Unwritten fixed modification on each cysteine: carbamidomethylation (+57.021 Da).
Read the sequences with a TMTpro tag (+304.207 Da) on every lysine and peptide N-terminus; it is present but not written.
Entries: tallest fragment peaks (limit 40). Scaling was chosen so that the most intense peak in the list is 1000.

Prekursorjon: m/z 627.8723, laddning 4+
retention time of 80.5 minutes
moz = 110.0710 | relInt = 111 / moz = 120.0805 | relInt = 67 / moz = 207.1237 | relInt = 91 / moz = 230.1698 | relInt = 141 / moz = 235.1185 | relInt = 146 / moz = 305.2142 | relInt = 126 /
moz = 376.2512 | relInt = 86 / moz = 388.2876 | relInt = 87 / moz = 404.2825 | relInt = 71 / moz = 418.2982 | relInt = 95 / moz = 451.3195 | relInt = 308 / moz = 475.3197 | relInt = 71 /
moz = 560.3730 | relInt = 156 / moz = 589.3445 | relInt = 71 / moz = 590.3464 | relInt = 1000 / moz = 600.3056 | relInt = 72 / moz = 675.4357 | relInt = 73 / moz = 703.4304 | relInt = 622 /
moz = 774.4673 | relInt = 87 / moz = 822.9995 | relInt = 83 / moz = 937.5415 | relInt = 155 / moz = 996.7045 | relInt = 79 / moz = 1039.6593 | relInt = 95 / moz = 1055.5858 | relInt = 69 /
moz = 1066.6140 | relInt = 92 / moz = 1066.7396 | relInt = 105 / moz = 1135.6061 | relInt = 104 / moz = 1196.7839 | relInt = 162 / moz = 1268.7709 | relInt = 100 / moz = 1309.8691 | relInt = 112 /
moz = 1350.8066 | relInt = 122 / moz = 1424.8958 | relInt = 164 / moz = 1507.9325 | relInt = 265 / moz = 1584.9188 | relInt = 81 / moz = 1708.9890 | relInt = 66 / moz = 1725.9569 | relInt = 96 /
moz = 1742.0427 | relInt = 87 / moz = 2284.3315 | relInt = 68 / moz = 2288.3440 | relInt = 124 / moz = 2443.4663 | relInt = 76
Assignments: y1+ 451.3195; y3+ 996.7045; y5+ 1196.7839; y6+ 1309.8691; y7+ 1424.8958; y9+ 1708.9890; b1+ 376.2512; b2+ 475.3197; b3+ 590.3464; b4+ 703.4304; b6+ 937.5415; b8++ 600.3056; y8-CH4SO+ 1507.9325; y10-CH4SO+ 1742.0427; b8-CH4SO+ 1135.6061; a4+ 675.4357; int(PH-CO) 207.1237; int(PH) 235.1185; H immonium 110.0710; tag ion 305.2142
Putative peptide: AVDIPHM[Oxidation]DIEALKK
Match probability: 99%
Elemental formula: C94[13C]21H193N21[15N]6O31S
Error: -0.1 ppm
Bond coverage: 11 of 13
Taxon: Mus musculus
Order not shown by the fragments: E10-A11, L12-K13

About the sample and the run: The sample material stems from Mus musculus. Cell lysis in SDS/TEAB, S-trap trypsin digestion, TMTpro labelling, basic pH fractionation into 12 concatenated fractions; part analysed as total proteome, rest Fe-NTA phosphopeptide enriched; nanoLC C18 120 min gradient, Orbitrap Eclipse DDA. The digesting enzyme was trypsin.